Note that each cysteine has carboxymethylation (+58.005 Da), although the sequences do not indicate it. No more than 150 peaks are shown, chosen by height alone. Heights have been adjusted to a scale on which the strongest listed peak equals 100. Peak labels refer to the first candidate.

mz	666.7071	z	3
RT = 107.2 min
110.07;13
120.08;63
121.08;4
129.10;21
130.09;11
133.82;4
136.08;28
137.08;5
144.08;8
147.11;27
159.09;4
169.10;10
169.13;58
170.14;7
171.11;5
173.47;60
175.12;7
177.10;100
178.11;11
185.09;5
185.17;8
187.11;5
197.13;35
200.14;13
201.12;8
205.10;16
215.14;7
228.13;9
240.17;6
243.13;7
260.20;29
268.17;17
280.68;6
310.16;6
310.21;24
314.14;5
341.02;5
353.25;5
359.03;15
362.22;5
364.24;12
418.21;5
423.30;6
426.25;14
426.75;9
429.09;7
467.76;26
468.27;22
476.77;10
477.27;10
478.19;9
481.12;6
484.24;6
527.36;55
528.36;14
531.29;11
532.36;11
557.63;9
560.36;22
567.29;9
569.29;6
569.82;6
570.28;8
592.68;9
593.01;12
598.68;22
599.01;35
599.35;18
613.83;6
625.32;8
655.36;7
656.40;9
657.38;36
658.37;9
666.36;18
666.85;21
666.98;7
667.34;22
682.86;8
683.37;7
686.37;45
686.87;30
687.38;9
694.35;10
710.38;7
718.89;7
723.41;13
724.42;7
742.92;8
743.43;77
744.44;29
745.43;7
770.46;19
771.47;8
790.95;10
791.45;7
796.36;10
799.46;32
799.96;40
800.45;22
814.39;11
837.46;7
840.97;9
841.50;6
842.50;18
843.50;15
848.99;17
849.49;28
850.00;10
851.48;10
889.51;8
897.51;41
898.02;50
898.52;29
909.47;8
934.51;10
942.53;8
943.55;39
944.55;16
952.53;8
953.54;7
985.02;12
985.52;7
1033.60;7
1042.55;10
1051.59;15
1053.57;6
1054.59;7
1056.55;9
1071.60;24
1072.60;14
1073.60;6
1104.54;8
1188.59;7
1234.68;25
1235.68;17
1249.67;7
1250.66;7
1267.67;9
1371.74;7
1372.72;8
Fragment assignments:
147.11 y1 +K
260.20 y2 +I
527.36 y5 +PAV
656.40 y6 +E
743.43 y7 +S
842.50 y8 +V
943.55 y9 +T
1071.60 y10 +Q
1234.68 y11 +Y
1371.74 y12 +H
686.37 y12^2
742.92 y13^2 +L
799.46 y14^2 +L
848.99 y15^2 +V
897.51 y16^2 +P
598.68 y16^3
205.10 b2 +GF
129.10 y1-18
130.09 y1-17
1054.59 y10-17
790.95 y14-17^2
569.82 b10-18^2
177.10 a2
169.10 internal-PA
169.13 internal-PV-28
171.11 internal-AV
187.11 internal-VS
197.13 internal-PV
201.12 internal-TV
268.17 internal-PAV
310.21 internal-PVL
314.14 internal-SEP
364.24 internal-LLH
423.30 internal-PVLL
560.36 internal-PVLLH
110.07 immonium H
120.08 immonium F
136.08 immonium Y
121.08 immonium F iso1
137.08 immonium Y iso1
170.14 internal-PV-28 iso1
178.11 a2 iso1
528.36 y5 iso1
599.01 y16^3 iso1
599.35 y16^3 iso2
686.87 y12^2 iso1
687.38 y12^2 iso2
744.44 y7 iso1
745.43 y7 iso2
791.45 y14-17^2 iso1
799.96 y14^2 iso1
800.45 y14^2 iso2
849.49 y15^2 iso1
850.00 y15^2 iso2
898.02 y16^2 iso1
898.52 y16^2 iso2
944.55 y9 iso1
1072.60 y10 iso1
1073.60 y10 iso2
1235.68 y11 iso1
Top candidate: GFPVLLHYQTVSEPAVIK
Confidence: almost certain, 99%
Next best: none
Molecular formula: C95H148N22O25; Precursor mass error: +0.4 ppm; Explained intensity: 62%; Bond coverage: 14 of 17; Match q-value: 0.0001; From protein: HBS1-like protein (HBS1L, Q9Y450); Location: 597-614; Precursor neutral mass: 1997.099 Da; Residues whose order the peaks leave open: G1-F2, P14-V16

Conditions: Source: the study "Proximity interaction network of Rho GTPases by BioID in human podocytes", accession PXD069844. Taxon: Homo sapiens. Sample conditions: material: immortalized podocytes, streptavidin pulldown; treatment: BioID bait Rac1; genotype: nucleotide-free mutant. The sample was digested using trypsin. Acquisition instrument: Orbitrap Fusion.